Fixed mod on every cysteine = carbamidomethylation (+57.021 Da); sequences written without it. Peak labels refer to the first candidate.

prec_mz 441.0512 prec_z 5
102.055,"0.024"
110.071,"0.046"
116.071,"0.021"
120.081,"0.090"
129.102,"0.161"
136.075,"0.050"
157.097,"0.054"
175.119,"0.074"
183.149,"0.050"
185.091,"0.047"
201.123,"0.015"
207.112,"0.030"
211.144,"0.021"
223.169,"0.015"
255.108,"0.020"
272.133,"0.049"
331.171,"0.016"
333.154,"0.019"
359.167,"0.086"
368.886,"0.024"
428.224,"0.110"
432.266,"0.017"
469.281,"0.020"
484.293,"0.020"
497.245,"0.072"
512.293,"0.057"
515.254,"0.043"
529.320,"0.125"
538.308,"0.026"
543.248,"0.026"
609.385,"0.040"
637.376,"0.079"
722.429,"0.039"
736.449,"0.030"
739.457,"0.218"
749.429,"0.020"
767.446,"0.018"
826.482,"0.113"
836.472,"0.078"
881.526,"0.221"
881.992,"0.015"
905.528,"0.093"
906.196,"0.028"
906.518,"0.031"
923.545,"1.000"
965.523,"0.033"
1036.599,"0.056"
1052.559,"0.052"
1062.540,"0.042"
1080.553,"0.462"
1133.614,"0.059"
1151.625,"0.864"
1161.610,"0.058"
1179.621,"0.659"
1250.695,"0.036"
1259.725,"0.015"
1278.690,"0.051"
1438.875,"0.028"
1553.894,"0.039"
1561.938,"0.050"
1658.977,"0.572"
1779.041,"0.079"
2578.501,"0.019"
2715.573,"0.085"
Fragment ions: SP-CO internal = 157.097; y1 = 175.119; PL-CO internal = 183.149; SP internal = 185.091; PL internal = 211.144; b2-NH3 = 255.108; b2 = 272.133; a3 = 331.171; b3 = 359.167; RSPS internal = 428.224; y3 = 432.266; y4-NH3 = 512.293; a5 = 515.254; y4 = 529.320; PLRGN internal = 538.308; b5 = 543.248; PLRGNV internal = 637.376; y6-NH3 = 722.429; y6 = 739.457; y7 = 826.482; y8-H2O = 905.528; y8-NH3 = 906.518; y8 = 923.545; a10 = 1052.559; b10-H2O = 1062.540; b10 = 1080.553; a11 = 1151.625; b11-H2O = 1161.610; b11 = 1179.621; a12 = 1250.695; b12 = 1278.690; y14 = 1561.938; y15 = 1658.977
Hits:
* DRSPSPLRGNVVPSPLPTRR, 0.99
PTMs: none
Theoretical neutral mass: 2200.2189 Da
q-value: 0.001
Protein match: Calcium-regulated heat stable protein 1 (Carhsp1, Q9CR86)
Protein positions: 29-48
Taxon: Mus musculus
Measured neutral mass: 2200.220 Da
Stretches of unproven order: D1-R2, P4-S5, L7-N10, P15-L16, T18-R19

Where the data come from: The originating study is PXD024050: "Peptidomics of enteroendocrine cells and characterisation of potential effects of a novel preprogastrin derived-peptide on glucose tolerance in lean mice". Sample source (organism): Mus musculus. There was no protease digestion in this experiment. Instrument for these spectra: Q Exactive.